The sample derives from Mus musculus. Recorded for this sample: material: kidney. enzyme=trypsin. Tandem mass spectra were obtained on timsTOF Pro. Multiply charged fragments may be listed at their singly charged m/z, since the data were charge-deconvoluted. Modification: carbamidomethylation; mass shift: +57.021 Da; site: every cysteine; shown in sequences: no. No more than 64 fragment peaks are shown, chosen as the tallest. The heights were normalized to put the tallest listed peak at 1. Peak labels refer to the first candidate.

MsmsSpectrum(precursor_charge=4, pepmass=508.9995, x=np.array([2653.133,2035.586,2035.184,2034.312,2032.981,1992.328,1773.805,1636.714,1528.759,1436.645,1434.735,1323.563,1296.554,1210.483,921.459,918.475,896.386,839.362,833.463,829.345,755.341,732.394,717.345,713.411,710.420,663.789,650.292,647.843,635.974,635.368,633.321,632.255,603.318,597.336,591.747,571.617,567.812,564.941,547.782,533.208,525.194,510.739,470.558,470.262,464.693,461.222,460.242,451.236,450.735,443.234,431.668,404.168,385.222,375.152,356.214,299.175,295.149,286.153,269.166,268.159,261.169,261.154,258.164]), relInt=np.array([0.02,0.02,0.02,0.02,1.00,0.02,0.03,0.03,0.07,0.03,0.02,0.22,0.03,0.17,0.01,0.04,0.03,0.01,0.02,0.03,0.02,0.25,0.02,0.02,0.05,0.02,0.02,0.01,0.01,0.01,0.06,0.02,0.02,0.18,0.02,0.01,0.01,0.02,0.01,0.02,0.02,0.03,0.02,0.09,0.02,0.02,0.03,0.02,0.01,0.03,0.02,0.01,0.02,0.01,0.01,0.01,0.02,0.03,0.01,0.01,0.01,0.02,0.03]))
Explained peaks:
597.336 → y5
299.175 → y5++
710.420 → y6
829.345 → b5
1210.483 → b8
404.168 → b8+++
1323.563 → b9
1436.645 → b10
1636.714 → b12
1773.805 → b13
2032.981 → parent
Candidate peptides:
1. HWCMK[hydroxyisobutyryl]HDELLAEHIK (outside chance, 35%)
Observed mass: 2031.969 Da